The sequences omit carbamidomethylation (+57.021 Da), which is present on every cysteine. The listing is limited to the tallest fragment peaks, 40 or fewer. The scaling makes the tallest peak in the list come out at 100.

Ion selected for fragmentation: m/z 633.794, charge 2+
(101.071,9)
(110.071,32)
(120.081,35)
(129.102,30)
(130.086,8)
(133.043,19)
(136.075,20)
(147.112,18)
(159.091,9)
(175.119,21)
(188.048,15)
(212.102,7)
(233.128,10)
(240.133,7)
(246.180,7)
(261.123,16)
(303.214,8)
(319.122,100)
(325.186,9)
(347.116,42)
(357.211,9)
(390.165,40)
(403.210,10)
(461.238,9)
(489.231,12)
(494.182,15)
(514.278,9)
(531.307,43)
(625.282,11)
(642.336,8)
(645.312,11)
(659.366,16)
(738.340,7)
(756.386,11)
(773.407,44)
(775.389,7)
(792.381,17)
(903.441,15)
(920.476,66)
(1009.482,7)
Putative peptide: CWFNQPMRK, firm, 99%
Calculated monoisotopic mass: 1265.5798 Da | Cleavages seen: 6 of 8 | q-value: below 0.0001 | Neutral mass: 1265.573 Da | Residues whose order the peaks leave open: C1-W2, P6-M7
Peaks accounted for: 319.12 a2 | 920.48 y7 | 773.41 y6 | 531.31 y4 | 347.12 b2 | 120.08 imm. F | 129.10 y1-H2O | 133.04 a1 | 147.11 y1 | 659.37 y5 | 494.18 b3 | 903.44 y7-NH3 | 625.28 parent-NH3++ | 756.39 y6-NH3 | 159.09 imm. W | 514.28 y4-NH3 | 101.07 imm. Q | 130.09 y1-NH3 | 303.21 y2 | 642.34 y5-NH3

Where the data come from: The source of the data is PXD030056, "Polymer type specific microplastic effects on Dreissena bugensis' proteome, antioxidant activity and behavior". Origin (species): Dreissena rostriformis bugensis. Conditions of this sample: material: digestive gland. Enzyme used for proteolysis: trypsin. MS used: Q Exactive HF-X.